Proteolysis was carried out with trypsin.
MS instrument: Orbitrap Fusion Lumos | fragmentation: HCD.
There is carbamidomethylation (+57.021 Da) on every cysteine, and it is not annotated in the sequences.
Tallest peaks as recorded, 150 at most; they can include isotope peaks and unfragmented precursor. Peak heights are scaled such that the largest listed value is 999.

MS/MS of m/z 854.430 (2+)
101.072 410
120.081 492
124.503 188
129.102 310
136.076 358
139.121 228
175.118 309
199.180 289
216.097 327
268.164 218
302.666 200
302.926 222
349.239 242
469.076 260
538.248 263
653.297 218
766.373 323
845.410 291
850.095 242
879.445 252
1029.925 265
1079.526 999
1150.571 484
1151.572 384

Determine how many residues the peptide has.
It contains 15 residues.

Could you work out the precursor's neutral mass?
In daltons, 1706.845, from (m/z − 1.00728) × 2.

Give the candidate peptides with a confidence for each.
QSTLQAAELIDSEFR 99%

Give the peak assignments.
175.118 -> y1, 653.297 -> y5, 766.373 -> y6, 879.445 -> y7, 1079.526 -> y9, 1150.571 -> y10, 216.097 -> b2, 101.072 -> a1, 845.410 -> prec-18^2+, 120.081 -> immonium F, 1151.572 -> y10 isotope

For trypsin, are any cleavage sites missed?
Zero missed sites.

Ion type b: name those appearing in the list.
b2.

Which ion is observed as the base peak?
The annotation at m/z 1079.526 is y9, which stands for the last 9 residues (AELIDSEFR), charge 1+.

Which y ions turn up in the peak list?
y1, y5, y6, y7, y9 and y10.